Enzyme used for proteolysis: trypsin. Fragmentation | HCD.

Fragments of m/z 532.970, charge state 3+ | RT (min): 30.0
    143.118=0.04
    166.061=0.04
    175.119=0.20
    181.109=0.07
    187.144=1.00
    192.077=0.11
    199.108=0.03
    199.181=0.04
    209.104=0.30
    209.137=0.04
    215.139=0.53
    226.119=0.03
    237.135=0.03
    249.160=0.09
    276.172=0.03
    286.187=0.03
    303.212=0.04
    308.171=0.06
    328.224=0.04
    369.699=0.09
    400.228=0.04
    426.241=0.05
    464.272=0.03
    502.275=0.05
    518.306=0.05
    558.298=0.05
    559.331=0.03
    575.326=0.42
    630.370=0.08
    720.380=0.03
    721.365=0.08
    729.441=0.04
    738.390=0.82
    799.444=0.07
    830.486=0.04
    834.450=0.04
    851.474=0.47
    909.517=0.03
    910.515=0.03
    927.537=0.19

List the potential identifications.
AHVSFKPTVAQQRK (confident)

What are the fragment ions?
[(181.109, "a2"), (209.104, "b2"), (286.187, "y2-NH3"), (303.212, "y2"), (308.171, "b3"), (464.272, "y8++"), (559.331, "y4"), (630.370, "y5"), (729.441, "y6"), (830.486, "y7"), (909.517, "y8-H2O"), (910.515, "y8-NH3"), (927.537, "y8")]
Apparently also in the isolation window: TLIYGTNKR (2+, m/z 533.31): y1 175.119, b2 215.139, b3 328.224, y4 518.306, y5 575.326, y6 738.390, y7 851.474